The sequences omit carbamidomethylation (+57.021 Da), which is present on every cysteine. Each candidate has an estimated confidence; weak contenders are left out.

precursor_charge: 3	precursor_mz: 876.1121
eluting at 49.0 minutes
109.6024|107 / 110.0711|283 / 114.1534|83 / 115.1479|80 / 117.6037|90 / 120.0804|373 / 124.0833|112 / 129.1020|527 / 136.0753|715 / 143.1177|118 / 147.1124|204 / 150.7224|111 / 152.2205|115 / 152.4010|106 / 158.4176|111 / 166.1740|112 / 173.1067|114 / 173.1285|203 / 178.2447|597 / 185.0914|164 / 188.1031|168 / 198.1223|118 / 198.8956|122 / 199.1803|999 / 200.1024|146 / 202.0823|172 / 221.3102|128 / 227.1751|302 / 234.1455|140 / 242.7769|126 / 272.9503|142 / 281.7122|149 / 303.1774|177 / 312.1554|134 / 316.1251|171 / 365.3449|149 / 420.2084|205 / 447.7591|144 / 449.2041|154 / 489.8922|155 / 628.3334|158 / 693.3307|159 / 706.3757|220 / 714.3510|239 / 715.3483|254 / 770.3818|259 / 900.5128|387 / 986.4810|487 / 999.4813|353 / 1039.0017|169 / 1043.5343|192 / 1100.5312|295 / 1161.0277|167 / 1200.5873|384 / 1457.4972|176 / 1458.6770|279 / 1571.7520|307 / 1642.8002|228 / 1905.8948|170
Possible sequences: {"LLSNNIESIAIDDKTGEVFFGTDK": "90%"}
PTMs: none
Mass error: -1.1 ppm
Explained intensity: 41%
Cleavages seen: 10 of 23
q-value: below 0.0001
Precursor neutral mass: 2625.314 Da
Peak identities: 120.08 is imm F, 129.10 is y1-H2O, 147.11 is y1, 199.18 is a2, 227.18 is b2, 316.13 is int(SNN), 420.21 is y4, 714.35 is y6, 986.48 is y18++, 999.48 is y9, 1100.53 is y10, 1200.59 is y22++, 1458.68 is y13, 1571.75 is y14, 1642.80 is y15

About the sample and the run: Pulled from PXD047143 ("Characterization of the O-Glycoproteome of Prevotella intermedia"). Sample source (organism): Prevotella intermedia ATCC 25611 = DSM 20706. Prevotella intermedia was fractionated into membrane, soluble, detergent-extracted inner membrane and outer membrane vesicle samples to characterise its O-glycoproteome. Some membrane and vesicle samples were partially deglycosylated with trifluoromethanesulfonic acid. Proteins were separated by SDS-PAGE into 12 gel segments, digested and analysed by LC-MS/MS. Sample details: strain: ATCC 25611. Digestion was done with trypsin. Analysis was carried out on Orbitrap Fusion Lumos.